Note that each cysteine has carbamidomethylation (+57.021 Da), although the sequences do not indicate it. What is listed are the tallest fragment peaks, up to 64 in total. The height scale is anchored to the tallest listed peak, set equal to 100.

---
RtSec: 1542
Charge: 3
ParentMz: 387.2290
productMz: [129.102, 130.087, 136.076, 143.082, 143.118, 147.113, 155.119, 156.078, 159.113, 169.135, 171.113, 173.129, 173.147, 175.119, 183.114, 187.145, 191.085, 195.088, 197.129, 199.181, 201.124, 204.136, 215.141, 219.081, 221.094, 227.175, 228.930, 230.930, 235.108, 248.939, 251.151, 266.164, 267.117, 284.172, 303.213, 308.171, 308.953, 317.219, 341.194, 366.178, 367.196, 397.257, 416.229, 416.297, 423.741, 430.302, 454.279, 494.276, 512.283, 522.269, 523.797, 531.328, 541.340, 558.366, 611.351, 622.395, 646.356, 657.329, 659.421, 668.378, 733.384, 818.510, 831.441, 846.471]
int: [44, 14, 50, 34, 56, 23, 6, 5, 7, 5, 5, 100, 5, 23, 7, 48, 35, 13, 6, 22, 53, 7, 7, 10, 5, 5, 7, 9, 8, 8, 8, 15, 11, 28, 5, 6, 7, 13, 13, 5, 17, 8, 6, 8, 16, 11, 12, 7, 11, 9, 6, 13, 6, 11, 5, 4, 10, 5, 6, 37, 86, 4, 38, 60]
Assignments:
175.119	y1
303.213	y2
416.297	y3
531.328	y4
266.164	y4 2+
646.356	y5
733.384	y6
367.196	y6 2+
846.471	y7
423.741	y7 2+
523.797	y9 2+
201.124	b2
183.114	b2-H2O
611.351	b6-H2O
173.129	a2
ID: ISLLSDDIKR (99%)
Chemical formula: C50H90N14O17; Monoisotopic mass: 1158.6608 Da; Precursor mass error: +3.7 ppm; Bond coverage: 9 of 9; Cleavage: one end was not made by the enzyme

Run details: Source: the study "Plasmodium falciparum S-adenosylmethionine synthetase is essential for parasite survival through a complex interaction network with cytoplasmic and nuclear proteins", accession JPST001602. Recorded for this sample: organism: Plasmodium falciparum; strain: NF54; extract: streptavidin pull-down of biotinylated proteins; method: nanoLC-MS/MS Orbitrap Exploris 480 DDA positive mode. Digested with trypsin. Fragmentation: HCD.